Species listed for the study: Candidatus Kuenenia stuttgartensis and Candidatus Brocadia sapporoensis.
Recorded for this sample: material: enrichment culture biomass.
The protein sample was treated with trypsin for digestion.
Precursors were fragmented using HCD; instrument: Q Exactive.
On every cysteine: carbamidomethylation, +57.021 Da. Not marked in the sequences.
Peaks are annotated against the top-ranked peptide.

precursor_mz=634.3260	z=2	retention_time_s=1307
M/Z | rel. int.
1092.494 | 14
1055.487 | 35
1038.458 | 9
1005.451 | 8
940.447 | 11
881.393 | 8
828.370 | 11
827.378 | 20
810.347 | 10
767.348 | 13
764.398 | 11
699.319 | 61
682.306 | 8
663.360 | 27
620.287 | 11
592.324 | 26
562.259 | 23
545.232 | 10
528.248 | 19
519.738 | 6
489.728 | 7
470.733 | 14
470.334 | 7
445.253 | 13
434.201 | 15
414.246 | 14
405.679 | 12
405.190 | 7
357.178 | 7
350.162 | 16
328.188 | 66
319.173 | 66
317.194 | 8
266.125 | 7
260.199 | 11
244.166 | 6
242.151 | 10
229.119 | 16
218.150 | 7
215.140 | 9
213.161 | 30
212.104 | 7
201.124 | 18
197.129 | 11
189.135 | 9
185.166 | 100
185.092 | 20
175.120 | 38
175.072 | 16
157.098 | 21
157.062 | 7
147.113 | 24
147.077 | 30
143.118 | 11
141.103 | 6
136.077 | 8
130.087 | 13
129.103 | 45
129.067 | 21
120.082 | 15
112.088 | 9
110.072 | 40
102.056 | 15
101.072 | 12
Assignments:
175.120: y(1) +R
319.173: y(3) +GS
434.201: y(4) +D
562.259: y(5) +Q
699.319: y(6) +H
350.162: y(6)^2
827.378: y(7) +Q
470.733: y(8)^2 +L
1055.487: y(9) +D
528.248: y(9)^2
213.161: b(2) +VI
328.188: b(3) +D
545.232: y(5)-17
810.347: y(7)-17
405.190: y(7)-18^2
405.679: y(7)-17^2
1038.458: y(9)-17
519.738: y(9)-17^2
185.166: a(2)
201.124: ID-28 internal
229.119: ID internal
242.151: LQ internal
266.125: QH internal
357.178: DLQ internal
101.072: Q immonium
110.072: H immonium
112.088: R-17 immonium
Rank 1: VIDLQHQDGSR
Certainty: 0.99
Also possible: none in contention
PTMs: none
Calculated mass: 1266.6317 Da
Intensity explained: 57%
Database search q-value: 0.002
Protein match: S-layer protein (KsCSTR_09970, A0A6G7GLF5)
Location: 572-582
Organism: Kuenenia stuttgartiensis
Precursor neutral mass: 1266.637 Da
Residues whose order the peaks leave open: V1-I2, G9-S10